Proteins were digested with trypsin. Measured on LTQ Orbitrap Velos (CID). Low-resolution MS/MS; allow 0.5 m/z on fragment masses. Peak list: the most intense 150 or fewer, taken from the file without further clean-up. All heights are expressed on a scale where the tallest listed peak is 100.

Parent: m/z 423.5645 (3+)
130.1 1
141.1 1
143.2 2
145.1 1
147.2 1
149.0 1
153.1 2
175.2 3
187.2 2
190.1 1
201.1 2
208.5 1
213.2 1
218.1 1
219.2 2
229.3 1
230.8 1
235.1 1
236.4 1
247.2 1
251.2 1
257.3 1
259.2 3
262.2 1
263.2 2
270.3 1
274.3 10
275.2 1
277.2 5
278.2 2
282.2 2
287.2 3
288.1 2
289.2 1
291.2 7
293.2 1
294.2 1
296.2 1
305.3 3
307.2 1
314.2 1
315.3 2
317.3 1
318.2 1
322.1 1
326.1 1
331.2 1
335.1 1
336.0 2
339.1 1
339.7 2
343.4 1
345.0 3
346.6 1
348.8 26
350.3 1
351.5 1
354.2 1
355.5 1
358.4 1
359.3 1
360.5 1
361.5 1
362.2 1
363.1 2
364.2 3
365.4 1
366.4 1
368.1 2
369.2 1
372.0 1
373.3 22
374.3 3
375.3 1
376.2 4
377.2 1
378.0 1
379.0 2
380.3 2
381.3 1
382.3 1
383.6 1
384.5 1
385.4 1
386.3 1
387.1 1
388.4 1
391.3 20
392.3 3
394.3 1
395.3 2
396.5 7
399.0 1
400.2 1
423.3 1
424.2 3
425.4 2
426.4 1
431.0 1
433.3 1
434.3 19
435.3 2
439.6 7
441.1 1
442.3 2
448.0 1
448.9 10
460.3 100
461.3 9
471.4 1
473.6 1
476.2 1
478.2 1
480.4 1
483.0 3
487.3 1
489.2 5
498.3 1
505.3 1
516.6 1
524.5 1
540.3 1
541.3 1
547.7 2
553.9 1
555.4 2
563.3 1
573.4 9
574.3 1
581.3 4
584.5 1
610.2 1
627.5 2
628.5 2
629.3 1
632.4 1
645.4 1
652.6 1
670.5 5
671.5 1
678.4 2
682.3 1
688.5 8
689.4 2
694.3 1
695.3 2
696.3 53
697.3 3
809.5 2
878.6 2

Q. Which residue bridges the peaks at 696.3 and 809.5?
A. Observed difference: 113.2. Matching residue: leucine or isoleucine (L/I). Residue mass: 113.1.

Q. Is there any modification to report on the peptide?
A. Yes. To report: an iTRAQ 8-plex tag on the N-terminus and oxidation on M2.

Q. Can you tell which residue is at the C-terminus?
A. The residue is arginine (R).

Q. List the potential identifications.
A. (itraq8)-EM(ox)DLSVVR
Probability: 99%

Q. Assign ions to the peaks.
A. 175.2 -> y1, 274.3 -> y2, 373.3 -> y3, 460.3 -> y4, 573.4 -> y5, 287.2 -> y5(2+), 688.5 -> y6, 434.3 -> b1, 581.3 -> b2, 696.3 -> b3, 348.8 -> b3(2+), 809.5 -> b4, 448.9 -> b5(2+), 555.4 -> y5-H2O, 670.5 -> y6-H2O, 678.4 -> b3-H2O, 374.3 -> y3 isotope, 435.3 -> b1 isotope, 461.3 -> y4 isotope, 574.3 -> y5 isotope, 671.5 -> y6-H2O isotope, 689.4 -> y6 isotope, 697.3 -> b3 isotope

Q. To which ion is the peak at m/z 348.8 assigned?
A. At m/z 348.8 the ion is b3(2+), which denotes the first 3 residues (EMD), charge 2+.

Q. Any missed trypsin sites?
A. Missed sites: 0.